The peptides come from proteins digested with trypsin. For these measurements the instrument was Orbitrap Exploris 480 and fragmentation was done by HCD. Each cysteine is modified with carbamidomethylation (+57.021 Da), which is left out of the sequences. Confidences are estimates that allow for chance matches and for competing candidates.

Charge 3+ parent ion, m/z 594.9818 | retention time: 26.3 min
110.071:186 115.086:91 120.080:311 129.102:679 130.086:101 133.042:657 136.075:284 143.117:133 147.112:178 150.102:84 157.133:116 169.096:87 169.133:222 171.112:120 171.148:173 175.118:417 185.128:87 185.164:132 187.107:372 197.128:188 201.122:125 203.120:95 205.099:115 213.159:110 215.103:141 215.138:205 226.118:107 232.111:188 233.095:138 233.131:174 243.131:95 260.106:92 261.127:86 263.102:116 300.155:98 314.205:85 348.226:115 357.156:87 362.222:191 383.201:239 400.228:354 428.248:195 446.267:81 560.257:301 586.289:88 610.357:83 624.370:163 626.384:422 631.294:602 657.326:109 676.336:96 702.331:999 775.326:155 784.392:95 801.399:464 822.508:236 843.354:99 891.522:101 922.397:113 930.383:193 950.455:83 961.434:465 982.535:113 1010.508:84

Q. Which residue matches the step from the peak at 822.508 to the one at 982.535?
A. It works out to 160.027, which fits cysteine (C) with carbamidomethylation (residue mass 160.031).

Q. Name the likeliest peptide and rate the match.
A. VVKGELPVCVAACPQR [almost certain, 99%]

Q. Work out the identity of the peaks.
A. 175.12 [y1+] | 400.23 [y3+] | 560.26 [y4+] | 631.29 [y5+] | 702.33 [y6+] | 801.40 [y7+] | 961.43 [y8+] | 626.38 [b6+] | 362.22 [b7++] | 822.51 [b8+] | 982.54 [b9+] | 383.20 [y3-NH3+] | 784.39 [y14-NH3++] | 171.15 [a2+] | 300.16 [int GEL] | 357.16 [int PVC] | 428.25 [int KGEL] | 133.04 [imm(C(cam))]

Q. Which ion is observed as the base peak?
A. m/z 702.331 is y6+: the last 6 residues (AACPQR), charge 1+.

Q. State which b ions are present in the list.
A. b6, b7, b8 and b9.